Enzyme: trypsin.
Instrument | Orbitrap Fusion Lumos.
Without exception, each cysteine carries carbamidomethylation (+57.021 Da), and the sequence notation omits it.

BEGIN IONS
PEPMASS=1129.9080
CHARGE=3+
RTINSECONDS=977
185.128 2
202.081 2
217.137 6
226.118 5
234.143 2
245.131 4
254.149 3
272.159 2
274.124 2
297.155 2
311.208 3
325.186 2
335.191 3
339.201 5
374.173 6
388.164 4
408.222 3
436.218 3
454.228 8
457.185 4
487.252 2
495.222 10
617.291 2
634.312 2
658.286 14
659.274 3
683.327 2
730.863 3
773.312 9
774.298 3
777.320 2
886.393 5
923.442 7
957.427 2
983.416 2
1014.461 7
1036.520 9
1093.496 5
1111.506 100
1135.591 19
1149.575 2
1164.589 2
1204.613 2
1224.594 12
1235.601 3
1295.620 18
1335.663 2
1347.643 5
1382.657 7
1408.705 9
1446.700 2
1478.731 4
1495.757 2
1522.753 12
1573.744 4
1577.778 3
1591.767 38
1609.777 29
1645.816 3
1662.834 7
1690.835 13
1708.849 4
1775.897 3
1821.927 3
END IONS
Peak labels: 1111.506 y10; 1591.767 b14-18; 1609.777 b14; 1135.591 b10; 1295.620 b11; 658.286 y5; 1690.835 b15-18; 1224.594 y11; 1522.753 b13; 495.222 y4; 773.312 y6; 1408.705 b12; 1036.520 b9; 454.228 int PGAID; 1662.834 y16-17; 1382.657 y13; 1014.461 y9; 923.442 b8; 374.173 b3; 217.137 a2; 886.393 y7; 226.118 int PGA; 1093.496 y10-18; 339.201 int AIPG; 245.131 b2; 388.164 int CLN; 1708.849 b15; 1821.927 b16; 335.191 y3; 254.149 int ALS-18; 1577.778 b29^2; 1495.757 y14; 683.327 y13-17^2; 617.291 int PGAIDY; 957.427 y8; 185.128 int LA; 487.252 b4; 272.159 int ALS; 234.143 y2; 202.081 int NS
Candidate sequences:
1. MLELQNGHIVCLNSVLALSAIPGAIDYCTSK	confident
Monoisotopic mass: 3386.7037 Da
Precursor error: -0.4 ppm
Share of listed intensity explained: 86%
Bond coverage: 24 of 30
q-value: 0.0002
Stretches of unproven order: M1-L2, Q5-H8, S19-A20, S30-K31